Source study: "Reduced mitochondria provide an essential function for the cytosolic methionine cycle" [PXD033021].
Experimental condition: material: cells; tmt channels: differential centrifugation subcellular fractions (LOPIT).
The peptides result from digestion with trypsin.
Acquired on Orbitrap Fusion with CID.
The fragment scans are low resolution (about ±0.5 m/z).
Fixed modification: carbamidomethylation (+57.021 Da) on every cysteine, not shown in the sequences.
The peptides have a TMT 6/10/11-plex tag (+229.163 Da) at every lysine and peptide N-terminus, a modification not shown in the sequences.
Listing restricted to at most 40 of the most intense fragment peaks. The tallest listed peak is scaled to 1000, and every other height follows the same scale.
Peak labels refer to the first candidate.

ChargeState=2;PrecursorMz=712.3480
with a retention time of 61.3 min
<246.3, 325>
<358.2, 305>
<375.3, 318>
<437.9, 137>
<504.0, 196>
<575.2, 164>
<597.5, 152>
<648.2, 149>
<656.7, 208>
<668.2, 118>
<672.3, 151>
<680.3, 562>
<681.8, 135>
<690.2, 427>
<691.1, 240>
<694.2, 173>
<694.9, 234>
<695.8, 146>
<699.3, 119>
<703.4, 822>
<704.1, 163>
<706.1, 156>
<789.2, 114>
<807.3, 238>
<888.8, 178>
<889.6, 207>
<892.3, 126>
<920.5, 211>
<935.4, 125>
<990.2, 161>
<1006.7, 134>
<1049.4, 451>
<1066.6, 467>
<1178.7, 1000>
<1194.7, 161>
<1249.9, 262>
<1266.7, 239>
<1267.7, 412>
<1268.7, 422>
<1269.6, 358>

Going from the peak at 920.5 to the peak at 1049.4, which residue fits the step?
The two peaks differ by 128.9; this matches glutamate (E), residue mass 129.0.

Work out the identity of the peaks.
y2+ +AR (246.3); y3+ +E (375.3); y9+ (1066.6); b1+ +Q (358.2); b3+ +CG (575.2); b4+ +M (706.1); b5+ +T (807.3); b6+ +L (920.5); b7+ +E (1049.4); b8+ +E (1178.7); prec-H2O++ (703.4)

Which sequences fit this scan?
QCGMTLEEAR
Assignment confidence: high, 99%

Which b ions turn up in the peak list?
b1, b3, b4, b5, b6, b7 and b8.

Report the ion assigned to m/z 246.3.
The peak at m/z 246.3 is the ion y2+, which here means the last 2 residues (AR), charge 1+.

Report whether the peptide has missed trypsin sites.
Zero missed sites.